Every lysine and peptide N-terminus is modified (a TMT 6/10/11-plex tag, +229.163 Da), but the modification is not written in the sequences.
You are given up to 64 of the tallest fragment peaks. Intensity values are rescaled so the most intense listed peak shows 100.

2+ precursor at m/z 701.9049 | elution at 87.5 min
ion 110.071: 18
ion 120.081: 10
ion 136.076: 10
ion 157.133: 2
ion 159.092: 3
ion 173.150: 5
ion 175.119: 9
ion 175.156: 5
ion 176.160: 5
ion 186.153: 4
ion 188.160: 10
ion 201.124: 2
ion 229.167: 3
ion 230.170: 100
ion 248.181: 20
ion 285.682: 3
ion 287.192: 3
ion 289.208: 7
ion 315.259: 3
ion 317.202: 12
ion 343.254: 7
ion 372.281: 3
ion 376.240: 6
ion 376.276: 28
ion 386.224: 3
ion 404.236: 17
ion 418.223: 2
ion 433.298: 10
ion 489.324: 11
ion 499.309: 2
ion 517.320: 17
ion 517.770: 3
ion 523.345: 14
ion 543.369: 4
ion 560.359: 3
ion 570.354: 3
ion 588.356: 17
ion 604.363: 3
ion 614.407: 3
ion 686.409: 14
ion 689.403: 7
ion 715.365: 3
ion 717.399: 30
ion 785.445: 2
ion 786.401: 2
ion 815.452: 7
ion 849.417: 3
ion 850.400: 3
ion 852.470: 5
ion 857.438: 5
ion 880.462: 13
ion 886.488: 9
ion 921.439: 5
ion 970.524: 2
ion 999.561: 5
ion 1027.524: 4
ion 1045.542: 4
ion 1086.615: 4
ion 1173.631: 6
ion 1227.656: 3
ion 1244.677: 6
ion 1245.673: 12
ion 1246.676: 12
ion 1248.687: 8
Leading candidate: SSLAEYFK
Probability: 99%
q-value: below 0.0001; Protein's organism: Homo sapiens; Measured neutral mass: 1401.795 Da
Interpreted peaks:
ion 110.071: 18 (?)
ion 120.081: 10 (Imm-F)
ion 136.076: 10 (Imm-Y)
ion 157.133: 2 (?)
ion 159.092: 3 (?)
ion 173.150: 5 (?)
ion 175.119: 9 (?)
ion 175.156: 5 (?)
ion 176.160: 5 (?)
ion 186.153: 4 (?)
ion 188.160: 10 (?)
ion 201.124: 2 (int(SL))
ion 229.167: 3 (?)
ion 230.170: 100 (intact tag)
ion 248.181: 20 (?)
ion 285.682: 3 (?)
ion 287.192: 3 (?)
ion 289.208: 7 (a(1))
ion 315.259: 3 (?)
ion 317.202: 12 (b(1))
ion 343.254: 7 (?)
ion 372.281: 3 (?)
ion 376.240: 6 (a(2))
ion 376.276: 28 (y(1))
ion 386.224: 3 (b(2)-H2O)
ion 404.236: 17 (b(2))
ion 418.223: 2 (?)
ion 433.298: 10 (?)
ion 489.324: 11 (a(3))
ion 499.309: 2 (b(3)-H2O)
ion 517.320: 17 (b(3))
ion 517.770: 3 (?)
ion 523.345: 14 (y(2))
ion 543.369: 4 (?)
ion 560.359: 3 (a(4))
ion 570.354: 3 (?)
ion 588.356: 17 (b(4))
ion 604.363: 3 (?)
ion 614.407: 3 (?)
ion 686.409: 14 (y(3))
ion 689.403: 7 (a(5))
ion 715.365: 3 (?)
ion 717.399: 30 (b(5))
ion 785.445: 2 (?)
ion 786.401: 2 (?)
ion 815.452: 7 (y(4))
ion 849.417: 3 (?)
ion 850.400: 3 (?)
ion 852.470: 5 (a(6))
ion 857.438: 5 (?)
ion 880.462: 13 (b(6))
ion 886.488: 9 (y(5))
ion 921.439: 5 (?)
ion 970.524: 2 (?)
ion 999.561: 5 (?)
ion 1027.524: 4 (b(7))
ion 1045.542: 4 (?)
ion 1086.615: 4 (?)
ion 1173.631: 6 (?)
ion 1227.656: 3 (?)
ion 1244.677: 6 (?)
ion 1245.673: 12 (?)
ion 1246.676: 12 (?)
ion 1248.687: 8 (?)

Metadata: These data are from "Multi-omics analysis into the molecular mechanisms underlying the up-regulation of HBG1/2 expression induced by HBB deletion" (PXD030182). The sample was obtained from Homo sapiens. Sample details: strain: HUDEP2; material: cells; mixed conditions: wild type and HBB knockout. Peptides were generated by digestion with trypsin. The mass spectrometer used was LTQ Orbitrap, with HCD as the fragmentation method.